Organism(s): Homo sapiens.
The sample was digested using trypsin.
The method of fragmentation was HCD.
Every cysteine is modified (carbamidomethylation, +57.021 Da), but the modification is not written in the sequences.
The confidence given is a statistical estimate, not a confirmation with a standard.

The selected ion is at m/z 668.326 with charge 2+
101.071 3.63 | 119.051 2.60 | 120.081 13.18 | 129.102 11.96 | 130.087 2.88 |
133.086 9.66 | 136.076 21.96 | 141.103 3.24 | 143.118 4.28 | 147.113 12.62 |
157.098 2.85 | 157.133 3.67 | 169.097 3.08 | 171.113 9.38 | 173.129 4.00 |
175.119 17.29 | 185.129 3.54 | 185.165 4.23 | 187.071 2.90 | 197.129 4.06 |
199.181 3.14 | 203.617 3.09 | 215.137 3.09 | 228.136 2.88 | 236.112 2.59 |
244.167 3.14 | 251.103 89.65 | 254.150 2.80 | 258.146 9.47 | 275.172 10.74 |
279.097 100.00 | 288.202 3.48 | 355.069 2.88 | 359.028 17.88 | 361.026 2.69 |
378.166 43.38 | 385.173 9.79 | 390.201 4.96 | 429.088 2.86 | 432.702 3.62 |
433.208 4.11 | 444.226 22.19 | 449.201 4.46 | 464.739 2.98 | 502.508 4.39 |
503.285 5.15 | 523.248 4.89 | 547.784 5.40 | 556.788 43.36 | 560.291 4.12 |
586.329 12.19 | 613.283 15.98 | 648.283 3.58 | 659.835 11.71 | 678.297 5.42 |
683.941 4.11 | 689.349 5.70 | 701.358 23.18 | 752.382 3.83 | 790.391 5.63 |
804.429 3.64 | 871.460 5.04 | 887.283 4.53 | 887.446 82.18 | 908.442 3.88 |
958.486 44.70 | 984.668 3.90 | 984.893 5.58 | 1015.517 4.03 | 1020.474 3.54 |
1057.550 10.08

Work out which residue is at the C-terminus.
K, that is, lysine.

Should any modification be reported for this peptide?
Yep: deamidation on N8.

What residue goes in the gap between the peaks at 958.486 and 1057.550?
The separation is 99.064, consistent with valine (V) at residue mass 99.068.

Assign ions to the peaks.
147.113 (y1); 275.172 (y2); 390.201 (y3); 503.285 (y4); 689.349 (y6); 790.391 (y7); 887.446 (y8); 444.226 (y8++); 958.486 (y9); 1057.550 (y10); 279.097 (b2); 378.166 (b3); 449.201 (b4); 129.102 (y1-H2O); 130.087 (y1-NH3); 258.146 (y2-NH3); 251.103 (a2); 141.103 (internal AP-CO); 143.118 (internal VA-CO); 169.097 (internal AP); 171.113 (internal VA); 187.071 (internal AN(deam)); 385.173 (internal PTAN(deam)); 613.283 (internal PTAN(deam)LD); 101.071 (immonium Q); 136.076 (immonium Y)

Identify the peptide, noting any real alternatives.
* DYVAPTAN(deam)LDQK (confidence 99%)